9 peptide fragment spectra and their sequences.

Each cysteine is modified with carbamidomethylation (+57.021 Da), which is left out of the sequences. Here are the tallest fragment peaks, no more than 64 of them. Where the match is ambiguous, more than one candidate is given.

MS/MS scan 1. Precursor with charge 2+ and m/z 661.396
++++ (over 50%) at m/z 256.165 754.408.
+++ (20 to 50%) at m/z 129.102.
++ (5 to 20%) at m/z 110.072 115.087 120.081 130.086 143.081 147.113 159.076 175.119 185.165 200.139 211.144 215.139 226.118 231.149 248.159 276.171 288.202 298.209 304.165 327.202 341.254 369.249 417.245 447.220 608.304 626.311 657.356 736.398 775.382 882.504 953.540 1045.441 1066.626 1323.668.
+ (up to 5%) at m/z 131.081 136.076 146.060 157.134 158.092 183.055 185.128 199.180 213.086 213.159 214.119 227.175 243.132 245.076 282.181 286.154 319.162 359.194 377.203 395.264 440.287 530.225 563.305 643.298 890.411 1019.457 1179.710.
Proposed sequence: AALLAKPPLGAGDK
Confidence: 99%
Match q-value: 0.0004
Observed mass: 1320.777 Da
Stretches of unproven order: P8-L9, G10-A11, G12-D13
Fragment assignments: [(147.113, "y1"), (319.162, "y3"), (447.220, "y5"), (657.356, "y7"), (754.408, "y8"), (882.504, "y9"), (953.540, "y10"), (1066.626, "y11"), (1179.710, "y12"), (143.081, "b2"), (256.165, "b3"), (369.249, "b4"), (440.287, "b5"), (129.102, "y1-H2O"), (130.086, "y1-NH3"), (736.398, "y8-H2O"), (115.087, "a2"), (341.254, "a4"), (157.134, "int AL-CO"), (185.128, "int AL"), (199.180, "int LL-CO"), (200.139, "int AK"), (211.144, "int PL"), (227.175, "int LL")]

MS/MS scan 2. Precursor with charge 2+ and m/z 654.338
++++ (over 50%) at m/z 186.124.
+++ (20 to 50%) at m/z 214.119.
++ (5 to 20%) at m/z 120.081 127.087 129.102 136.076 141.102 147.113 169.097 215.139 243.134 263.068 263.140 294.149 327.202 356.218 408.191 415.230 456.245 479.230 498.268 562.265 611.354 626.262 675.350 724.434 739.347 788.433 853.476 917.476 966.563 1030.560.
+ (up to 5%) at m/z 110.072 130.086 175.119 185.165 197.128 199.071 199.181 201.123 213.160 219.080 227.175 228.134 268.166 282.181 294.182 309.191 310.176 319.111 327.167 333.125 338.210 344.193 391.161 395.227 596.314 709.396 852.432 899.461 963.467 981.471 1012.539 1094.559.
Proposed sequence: NVLELLM(+15.99)ANM(+15.99)K
Confidence: 99%
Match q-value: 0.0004
Observed mass: 1306.661 Da
Stretches of unproven order: N1-V2
Fragment assignments: [(147.113, "y1"), (294.149, "y2"), (408.191, "y3"), (479.230, "y4"), (626.262, "y5"), (739.347, "y6"), (852.432, "y7"), (981.471, "y8"), (1094.559, "y9"), (214.119, "b2"), (327.202, "b3"), (456.245, "b4"), (129.102, "y1-H2O"), (130.086, "y1-NH3"), (344.193, "y3-CH4SO"), (391.161, "y3-NH3"), (415.230, "y4-CH4SO"), (562.265, "y5-CH4SO"), (675.350, "y6-CH4SO"), (788.433, "y7-CH4SO"), (917.476, "y8-CH4SO"), (963.467, "y8-H2O"), (1030.560, "y9-CH4SO"), (309.191, "b3-H2O"), (310.176, "b3-NH3"), (186.124, "a2"), (185.165, "int VL-CO"), (199.181, "int LL-CO"), (213.160, "int VL"), (215.139, "int LE-CO"), (219.080, "int M(+15.99)A"), (227.175, "int LL"), (243.134, "int LE"), (333.125, "int M(+15.99)AN"), (338.210, "int LEL-H2O"), (356.218, "int LEL")]

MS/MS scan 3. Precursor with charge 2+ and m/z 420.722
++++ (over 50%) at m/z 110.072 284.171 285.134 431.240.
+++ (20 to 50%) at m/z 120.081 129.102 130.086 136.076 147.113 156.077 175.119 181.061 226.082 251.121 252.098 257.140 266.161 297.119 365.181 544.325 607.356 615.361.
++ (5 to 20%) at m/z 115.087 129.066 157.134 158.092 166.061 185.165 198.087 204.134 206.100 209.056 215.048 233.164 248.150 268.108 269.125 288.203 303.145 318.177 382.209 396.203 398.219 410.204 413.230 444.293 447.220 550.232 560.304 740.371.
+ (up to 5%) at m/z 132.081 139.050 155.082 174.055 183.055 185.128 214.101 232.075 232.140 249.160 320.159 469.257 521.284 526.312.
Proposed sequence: (-17.03)-QNALFHK
Confidence: 99%
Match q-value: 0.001
Observed mass: 839.429 Da
Stretches of unproven order: Q1-N2
Fragment assignments: [(147.113, "y1"), (284.171, "y2"), (431.240, "y3"), (544.325, "y4"), (615.361, "y5"), (226.082, "b2"), (297.119, "b3"), (410.204, "b4"), (129.102, "y1-H2O"), (130.086, "y1-NH3"), (266.161, "y2-H2O"), (413.230, "y3-H2O"), (526.312, "y4-H2O"), (209.056, "b2-NH3"), (198.087, "a2"), (269.125, "a3"), (382.209, "a4"), (157.134, "int AL-CO"), (185.128, "int AL"), (257.140, "int FH-CO"), (285.134, "int FH"), (398.219, "int LFH"), (469.257, "int ALFH"), (110.072, "imm(H)"), (120.081, "imm(F)")]

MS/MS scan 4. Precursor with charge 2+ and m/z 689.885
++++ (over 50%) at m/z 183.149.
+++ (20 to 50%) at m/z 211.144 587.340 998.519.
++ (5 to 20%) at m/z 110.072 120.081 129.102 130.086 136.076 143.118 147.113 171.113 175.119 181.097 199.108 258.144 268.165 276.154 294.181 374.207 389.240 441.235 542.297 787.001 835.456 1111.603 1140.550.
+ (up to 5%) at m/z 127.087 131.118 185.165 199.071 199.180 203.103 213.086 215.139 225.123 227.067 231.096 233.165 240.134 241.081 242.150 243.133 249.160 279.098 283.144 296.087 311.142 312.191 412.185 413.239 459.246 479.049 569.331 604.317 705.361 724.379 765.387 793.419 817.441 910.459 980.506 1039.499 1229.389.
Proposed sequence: GLPIYFTPTIEK
Confidence: 99%
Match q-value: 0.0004
Observed mass: 1377.755 Da
Stretches of unproven order: G1-L2, F6-T7, P8-T9
Fragment assignments: [(147.113, "y1"), (276.154, "y2"), (389.240, "y3"), (587.340, "y5"), (835.456, "y7"), (998.519, "y8"), (1111.603, "y9"), (171.113, "b2"), (268.165, "b3"), (129.102, "y1-H2O"), (130.086, "y1-NH3"), (258.144, "y2-H2O"), (569.331, "y5-H2O"), (817.441, "y7-H2O"), (980.506, "y8-H2O"), (143.118, "a2"), (181.097, "int TP-H2O"), (183.149, "int LP-CO"), (199.108, "int TP"), (211.144, "int LP"), (215.139, "int TI"), (225.123, "int IE-H2O"), (243.133, "int IE"), (294.181, "int PTI-H2O"), (312.191, "int PTI"), (374.207, "int PIY"), (412.185, "int YFT"), (413.239, "int TPTI"), (441.235, "int PTIE"), (120.081, "imm(F)"), (136.076, "imm(Y)")]

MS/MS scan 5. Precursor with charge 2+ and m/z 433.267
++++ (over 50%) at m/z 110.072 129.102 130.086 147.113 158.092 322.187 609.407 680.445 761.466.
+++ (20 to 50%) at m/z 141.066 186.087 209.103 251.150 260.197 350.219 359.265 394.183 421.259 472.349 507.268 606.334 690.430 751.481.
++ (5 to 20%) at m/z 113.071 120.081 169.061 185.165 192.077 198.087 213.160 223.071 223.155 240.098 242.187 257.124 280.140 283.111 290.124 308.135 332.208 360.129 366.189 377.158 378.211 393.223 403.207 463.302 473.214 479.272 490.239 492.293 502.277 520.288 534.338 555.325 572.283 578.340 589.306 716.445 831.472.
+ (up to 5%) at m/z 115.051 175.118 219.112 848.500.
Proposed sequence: NAAHLVLK
Confidence: 99%
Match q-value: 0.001
Observed mass: 864.519 Da
Stretches of unproven order: none
Fragment assignments: [(147.113, "y1"), (260.197, "y2"), (359.265, "y3"), (472.349, "y4"), (609.407, "y5"), (680.445, "y6"), (751.481, "y7"), (186.087, "b2"), (257.124, "b3"), (394.183, "b4"), (507.268, "b5"), (606.334, "b6"), (129.102, "y1-H2O"), (130.086, "y1-NH3"), (242.187, "y2-H2O"), (169.061, "b2-NH3"), (240.098, "b3-NH3"), (377.158, "b4-NH3"), (490.239, "b5-NH3"), (589.306, "b6-NH3"), (158.092, "a2"), (366.189, "a4"), (479.272, "a5"), (578.340, "a6"), (185.165, "int LV-CO"), (209.103, "int AH"), (213.160, "int LV"), (223.155, "int HL-CO"), (251.150, "int HL"), (280.140, "int AAH"), (322.187, "int AHL"), (350.219, "int HLV"), (393.223, "int AAHL"), (463.302, "int HLVL"), (110.072, "imm(H)")]

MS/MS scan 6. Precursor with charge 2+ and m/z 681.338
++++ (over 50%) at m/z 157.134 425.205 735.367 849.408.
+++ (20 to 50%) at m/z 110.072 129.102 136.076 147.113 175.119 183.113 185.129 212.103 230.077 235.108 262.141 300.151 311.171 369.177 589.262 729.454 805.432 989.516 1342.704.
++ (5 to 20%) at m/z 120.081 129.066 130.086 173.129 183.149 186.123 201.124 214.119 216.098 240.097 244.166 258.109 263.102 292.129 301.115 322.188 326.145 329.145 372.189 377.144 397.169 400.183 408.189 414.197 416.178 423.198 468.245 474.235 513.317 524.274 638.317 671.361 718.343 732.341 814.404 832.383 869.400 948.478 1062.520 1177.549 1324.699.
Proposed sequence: LADNVNPNVYDK
Confidence: 99%
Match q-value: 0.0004
Observed mass: 1360.661 Da
Stretches of unproven order: L1-A2
Fragment assignments: [(147.113, "y1"), (262.141, "y2"), (425.205, "y3"), (524.274, "y4"), (638.317, "y5"), (735.367, "y6"), (849.408, "y7"), (948.478, "y8"), (1062.520, "y9"), (1177.549, "y10"), (185.129, "b2"), (300.151, "b3"), (414.197, "b4"), (129.102, "y1-H2O"), (130.086, "y1-NH3"), (718.343, "y6-NH3"), (832.383, "y7-NH3"), (397.169, "b4-NH3"), (157.134, "a2"), (186.123, "int NV-CO"), (212.103, "int NP"), (214.119, "int NV"), (230.077, "int DN"), (301.115, "int ADN"), (311.171, "int VNP"), (326.145, "int NPN"), (329.145, "int DNV"), (400.183, "int ADNV"), (474.235, "int PNVY"), (589.262, "int PNVYD"), (136.076, "imm(Y)")]

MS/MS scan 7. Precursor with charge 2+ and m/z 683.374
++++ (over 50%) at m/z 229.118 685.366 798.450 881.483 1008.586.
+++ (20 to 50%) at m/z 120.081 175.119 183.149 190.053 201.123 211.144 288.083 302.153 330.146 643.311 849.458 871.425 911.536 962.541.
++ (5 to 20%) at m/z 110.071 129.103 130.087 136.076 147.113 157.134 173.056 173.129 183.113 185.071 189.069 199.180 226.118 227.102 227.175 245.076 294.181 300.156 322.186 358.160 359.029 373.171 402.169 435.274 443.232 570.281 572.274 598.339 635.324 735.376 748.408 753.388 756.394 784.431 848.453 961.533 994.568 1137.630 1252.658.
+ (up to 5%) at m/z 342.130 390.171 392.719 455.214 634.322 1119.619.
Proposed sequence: LDEPLLSYIFR
Confidence: 99%
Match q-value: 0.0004
Observed mass: 1364.733 Da
Stretches of unproven order: none
Fragment assignments: [(175.119, "y1"), (322.186, "y2"), (435.274, "y3"), (598.339, "y4"), (685.366, "y5"), (798.450, "y6"), (911.536, "y7"), (1008.586, "y8"), (1137.630, "y9"), (1252.658, "y10"), (229.118, "b2"), (358.160, "b3"), (455.214, "b4"), (1119.619, "y9-H2O"), (201.123, "a2"), (342.130, "int DEP"), (120.081, "imm(F)"), (136.076, "imm(Y)")]

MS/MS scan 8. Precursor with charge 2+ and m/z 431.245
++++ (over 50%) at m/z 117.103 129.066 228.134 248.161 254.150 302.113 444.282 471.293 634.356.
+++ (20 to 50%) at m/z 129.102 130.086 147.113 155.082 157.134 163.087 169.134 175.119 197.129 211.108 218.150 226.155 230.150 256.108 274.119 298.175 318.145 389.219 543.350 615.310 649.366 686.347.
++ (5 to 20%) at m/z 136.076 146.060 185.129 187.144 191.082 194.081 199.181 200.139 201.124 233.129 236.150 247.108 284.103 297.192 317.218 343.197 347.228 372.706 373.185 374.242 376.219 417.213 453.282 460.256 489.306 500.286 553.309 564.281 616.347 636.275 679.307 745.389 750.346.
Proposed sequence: VQYPGVAK
Confidence: 99%
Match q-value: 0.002
Observed mass: 860.475 Da
Stretches of unproven order: V1-Q2
Fragment assignments: [(147.113, "y1"), (218.150, "y2"), (317.218, "y3"), (374.242, "y4"), (471.293, "y5"), (236.150, "y5^2+"), (634.356, "y6"), (228.134, "b2"), (129.102, "y1-H2O"), (130.086, "y1-NH3"), (201.124, "y2-NH3"), (745.389, "y7-NH3"), (211.108, "b2-NH3"), (373.185, "b3-H2O"), (200.139, "a2"), (254.150, "int PGV"), (318.145, "int YPG"), (417.213, "int YPGV"), (136.076, "imm(Y)")]

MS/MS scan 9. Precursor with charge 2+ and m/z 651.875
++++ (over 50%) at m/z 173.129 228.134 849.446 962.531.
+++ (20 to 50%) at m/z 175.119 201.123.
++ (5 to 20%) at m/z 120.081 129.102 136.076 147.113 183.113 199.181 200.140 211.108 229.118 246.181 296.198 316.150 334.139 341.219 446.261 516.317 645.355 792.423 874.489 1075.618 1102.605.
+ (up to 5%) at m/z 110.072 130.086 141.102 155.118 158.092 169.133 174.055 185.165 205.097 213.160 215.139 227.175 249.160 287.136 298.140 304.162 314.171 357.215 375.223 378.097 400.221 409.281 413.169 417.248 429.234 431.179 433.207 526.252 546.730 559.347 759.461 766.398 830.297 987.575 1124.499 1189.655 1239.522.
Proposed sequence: LNILGFEVIER
Confidence: 99%
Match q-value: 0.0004
Observed mass: 1301.735 Da
Stretches of unproven order: none
Fragment assignments: [(175.119, "y1"), (304.162, "y2"), (417.248, "y3"), (516.317, "y4"), (645.355, "y5"), (792.423, "y6"), (849.446, "y7"), (962.531, "y8"), (1075.618, "y9"), (1189.655, "y10"), (228.134, "b2"), (341.219, "b3"), (158.092, "y1-NH3"), (287.136, "y2-NH3"), (400.221, "y3-NH3"), (211.108, "b2-NH3"), (200.140, "a2"), (185.165, "int VI-CO"), (199.181, "int IL-CO"), (201.123, "int EV-CO"), (205.097, "int GF"), (213.160, "int VI"), (227.175, "int IL"), (229.118, "int EV"), (334.139, "int GFE"), (433.207, "int GFEV"), (120.081, "imm(F)")]

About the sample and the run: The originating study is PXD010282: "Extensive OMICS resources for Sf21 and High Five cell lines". Organisms in this study: Spodoptera frugiperda and Trichoplusia ni. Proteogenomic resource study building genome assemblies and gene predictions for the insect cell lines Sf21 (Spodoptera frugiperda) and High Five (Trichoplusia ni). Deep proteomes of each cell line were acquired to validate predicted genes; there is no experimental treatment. The peptides come from proteins digested with trypsin. Multiply charged fragments may be listed at their singly charged m/z, since the data were charge-deconvoluted.